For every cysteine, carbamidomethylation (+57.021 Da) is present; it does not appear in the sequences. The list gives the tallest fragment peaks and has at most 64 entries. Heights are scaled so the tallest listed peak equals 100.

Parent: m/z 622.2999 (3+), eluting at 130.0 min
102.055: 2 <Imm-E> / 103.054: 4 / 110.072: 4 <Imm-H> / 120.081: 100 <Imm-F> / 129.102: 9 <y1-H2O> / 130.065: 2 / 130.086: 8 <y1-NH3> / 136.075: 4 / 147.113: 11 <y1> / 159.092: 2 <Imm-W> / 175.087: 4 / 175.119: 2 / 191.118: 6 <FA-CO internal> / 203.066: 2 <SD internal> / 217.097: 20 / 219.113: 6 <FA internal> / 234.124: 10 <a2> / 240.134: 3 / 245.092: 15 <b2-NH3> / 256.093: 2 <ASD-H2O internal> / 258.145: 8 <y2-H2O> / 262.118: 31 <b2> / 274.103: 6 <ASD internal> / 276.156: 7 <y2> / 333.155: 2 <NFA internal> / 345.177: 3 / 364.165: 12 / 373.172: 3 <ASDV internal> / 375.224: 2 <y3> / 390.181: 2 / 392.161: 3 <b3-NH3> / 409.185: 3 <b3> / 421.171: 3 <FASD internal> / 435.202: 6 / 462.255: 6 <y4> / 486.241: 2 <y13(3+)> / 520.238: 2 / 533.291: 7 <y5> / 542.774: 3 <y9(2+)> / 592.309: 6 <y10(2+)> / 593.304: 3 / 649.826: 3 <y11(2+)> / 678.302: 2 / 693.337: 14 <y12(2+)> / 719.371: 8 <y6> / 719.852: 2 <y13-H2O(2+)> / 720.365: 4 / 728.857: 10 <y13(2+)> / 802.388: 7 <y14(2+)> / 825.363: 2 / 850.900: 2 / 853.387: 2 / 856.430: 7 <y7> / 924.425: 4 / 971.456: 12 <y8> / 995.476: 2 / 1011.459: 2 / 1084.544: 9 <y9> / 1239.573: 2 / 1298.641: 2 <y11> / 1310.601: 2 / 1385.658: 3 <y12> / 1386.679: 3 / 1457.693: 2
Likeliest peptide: FNFASDVIDHWASVEK
Chance of being right: 99%
Modified residues: none
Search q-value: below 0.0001
Protein's organism: Mus musculus
Observed mass: 1863.878 Da
Order taken from the database: F1-N2

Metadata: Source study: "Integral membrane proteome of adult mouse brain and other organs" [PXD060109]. The biological source of the sample is Mus musculus. Recorded for this sample: genotype: wild type; material: kidney; extract: integral membrane fraction (carbonate-extracted); time: adult. Digest: trypsin.